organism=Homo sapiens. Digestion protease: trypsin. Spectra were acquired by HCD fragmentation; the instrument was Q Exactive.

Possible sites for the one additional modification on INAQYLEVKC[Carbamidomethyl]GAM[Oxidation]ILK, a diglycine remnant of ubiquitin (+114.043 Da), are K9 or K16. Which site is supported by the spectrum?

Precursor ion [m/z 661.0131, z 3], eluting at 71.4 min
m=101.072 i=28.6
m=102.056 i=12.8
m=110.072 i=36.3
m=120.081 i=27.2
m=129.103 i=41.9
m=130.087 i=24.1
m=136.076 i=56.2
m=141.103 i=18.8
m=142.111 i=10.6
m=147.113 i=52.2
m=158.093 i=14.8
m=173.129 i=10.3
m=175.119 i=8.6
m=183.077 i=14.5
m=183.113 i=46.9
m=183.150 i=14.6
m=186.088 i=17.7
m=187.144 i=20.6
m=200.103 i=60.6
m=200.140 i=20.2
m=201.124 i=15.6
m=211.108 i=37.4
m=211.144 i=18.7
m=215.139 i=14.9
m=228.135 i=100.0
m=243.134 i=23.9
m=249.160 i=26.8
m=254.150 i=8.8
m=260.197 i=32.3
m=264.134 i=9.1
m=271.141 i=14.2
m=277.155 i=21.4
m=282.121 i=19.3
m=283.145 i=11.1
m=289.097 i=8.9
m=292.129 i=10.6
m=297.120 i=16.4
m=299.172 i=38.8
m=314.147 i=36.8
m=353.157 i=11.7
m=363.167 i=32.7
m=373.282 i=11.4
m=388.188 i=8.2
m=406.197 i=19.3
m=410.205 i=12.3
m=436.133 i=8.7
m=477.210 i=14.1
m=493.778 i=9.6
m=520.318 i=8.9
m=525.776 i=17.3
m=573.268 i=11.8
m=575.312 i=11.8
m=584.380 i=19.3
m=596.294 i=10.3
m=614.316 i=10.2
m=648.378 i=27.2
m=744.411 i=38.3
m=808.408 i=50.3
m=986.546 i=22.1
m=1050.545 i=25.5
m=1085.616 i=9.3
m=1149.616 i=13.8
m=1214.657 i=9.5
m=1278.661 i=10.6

Localized to K9: INAQYLEVK[GG]C[Carbamidomethyl]GAM[Oxidation]ILK. It is K9, and not K16, that fits y(1) at 147.113, y(2) at 260.197 and y(7) at 808.408.

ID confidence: confident, 99%
Matched peaks: y(1) (147.113); y(2) (260.197); y(3) (373.282); y(3)++ (187.144); y(4) (520.318); y(6) (648.378); y(7) (808.408); y(8) (1050.545); y(8)++ (525.776); y(9) (1149.616); y(9)++ (575.312); y(10) (1278.661); b(2) (228.135); b(3) (299.172); y(1)-H2O (129.103); y(1)-NH3 (130.087); y(6)-CH4SO (584.380); y(7)-CH4SO (744.411); y(8)-CH4SO (986.546); y(8)-CH4SO++ (493.778); y(9)-CH4SO (1085.616); y(10)-CH4SO (1214.657); b(2)-NH3 (211.108); b(4)-NH3 (410.205); b(5)-NH3 (573.268); a(2) (200.140); internal NA-CO (158.093); internal NA (186.088); internal AQ (200.103); internal LE-CO (215.139); internal LE (243.134); internal YL-CO (249.160); internal QY-CO (264.134); internal YL (277.155); internal C[Carbamidomethyl]GA (289.097); internal QY (292.129); internal NAQ (314.147); internal AQY (363.167); internal YLE-H2O (388.188); internal YLE (406.197); internal C[Carbamidomethyl]GAM[Oxidation] (436.133); internal NAQY (477.210); imm Q (101.072); imm E (102.056); imm Y (136.076)